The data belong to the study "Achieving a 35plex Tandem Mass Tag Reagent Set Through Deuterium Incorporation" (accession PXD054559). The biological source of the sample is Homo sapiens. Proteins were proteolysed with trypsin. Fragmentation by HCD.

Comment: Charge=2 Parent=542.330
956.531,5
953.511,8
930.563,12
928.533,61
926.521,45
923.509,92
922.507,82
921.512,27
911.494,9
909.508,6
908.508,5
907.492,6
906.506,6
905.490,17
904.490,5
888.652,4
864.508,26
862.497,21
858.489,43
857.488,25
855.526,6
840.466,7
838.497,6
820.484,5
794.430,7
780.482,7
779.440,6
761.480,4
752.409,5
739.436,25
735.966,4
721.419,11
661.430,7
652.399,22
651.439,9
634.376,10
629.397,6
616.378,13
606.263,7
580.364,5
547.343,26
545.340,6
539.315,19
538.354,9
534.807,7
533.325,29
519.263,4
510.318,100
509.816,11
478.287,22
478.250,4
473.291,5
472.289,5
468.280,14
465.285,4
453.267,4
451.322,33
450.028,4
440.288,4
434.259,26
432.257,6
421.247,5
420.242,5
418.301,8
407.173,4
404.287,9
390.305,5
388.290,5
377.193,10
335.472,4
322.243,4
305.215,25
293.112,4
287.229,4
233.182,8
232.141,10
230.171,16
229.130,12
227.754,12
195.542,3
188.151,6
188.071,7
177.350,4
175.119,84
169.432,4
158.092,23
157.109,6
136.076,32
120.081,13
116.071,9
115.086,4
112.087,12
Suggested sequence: [TMTpro]-YAISVAR (0.98)
Modified residues: a TMTpro tag on the N-terminus
Calculated mass: 1082.6409 Da
Intensity explained: 26%
Cleavages seen: 6 of 6
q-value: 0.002
From protein: Plastin-1 (PLS1, Q14651)
Position in protein: 586-592
Fragment matches:
175.119  y1
432.257  y4
545.340  y5
616.378  y6
468.280  b1
539.315  b2
652.399  b3
739.436  b4
838.497  b5
157.109  y1-H2O
158.092  y1-NH3
229.130  y2-NH3
721.419  b4-H2O
820.484  b5-H2O
440.288  a1
533.325  parent-H2O 2+
112.087  R-NH3 immonium
136.076  Y immonium
305.215  cleaved tag